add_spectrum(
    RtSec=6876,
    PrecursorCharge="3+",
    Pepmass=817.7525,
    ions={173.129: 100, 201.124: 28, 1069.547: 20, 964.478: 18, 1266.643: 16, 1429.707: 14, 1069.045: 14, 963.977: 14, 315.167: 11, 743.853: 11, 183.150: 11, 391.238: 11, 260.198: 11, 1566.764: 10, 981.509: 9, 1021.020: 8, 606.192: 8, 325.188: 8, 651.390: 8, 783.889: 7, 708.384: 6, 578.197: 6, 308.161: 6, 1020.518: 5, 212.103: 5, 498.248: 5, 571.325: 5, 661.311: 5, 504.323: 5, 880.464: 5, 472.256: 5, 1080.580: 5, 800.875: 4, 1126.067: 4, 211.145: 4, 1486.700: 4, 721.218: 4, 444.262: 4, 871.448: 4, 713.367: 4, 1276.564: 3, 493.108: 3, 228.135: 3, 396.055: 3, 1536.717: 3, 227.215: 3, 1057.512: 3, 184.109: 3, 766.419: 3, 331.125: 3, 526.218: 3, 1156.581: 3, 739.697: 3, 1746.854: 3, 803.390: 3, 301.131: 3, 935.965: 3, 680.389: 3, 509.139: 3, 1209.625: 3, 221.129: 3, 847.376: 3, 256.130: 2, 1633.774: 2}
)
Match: SINPLGGFVHYGEVTNDFLMLK, confident
PTMs: none; Formula: C113H171N27O32S; Precursor error: +2.1 ppm; Matched intensity: 76%; Cleavages seen: 16 of 21; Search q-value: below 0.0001; Source protein: Large ribosomal subunit protein uL3 (rpl3, Q6Q418); Taxon: Danio rerio; Precursor neutral mass: 2450.236 Da
Matched peaks: {"173.129": "a2", "183.150": "int PL-28", "184.109": "int NP-28", "201.124": "b2", "211.145": "int PL", "212.103": "int NP", "228.135": "int IN", "260.198": "y2", "301.131": "int HY", "315.167": "b3", "325.188": "int INP", "331.125": "int TND", "391.238": "y3", "472.256": "int PLGGF", "504.323": "y4", "571.325": "int PLGGFV", "651.390": "y5", "766.419": "y6", "783.889": "y13(2+)", "880.464": "y7", "963.977": "y17(2+)", "964.478": "y8-17", "981.509": "y8", "1020.518": "y18(2+)", "1021.020": "y18(2+) M+1", "1069.045": "y19(2+)", "1069.547": "y19(2+) M+1", "1080.580": "y9", "1126.067": "y20(2+)", "1209.625": "y10", "1266.643": "y11", "1429.707": "y12", "1566.764": "y13"}

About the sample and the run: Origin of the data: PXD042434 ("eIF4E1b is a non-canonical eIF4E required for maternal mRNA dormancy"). Sample species: Danio rerio. For digestion, trypsin was used. Fragmentation technique: HCD.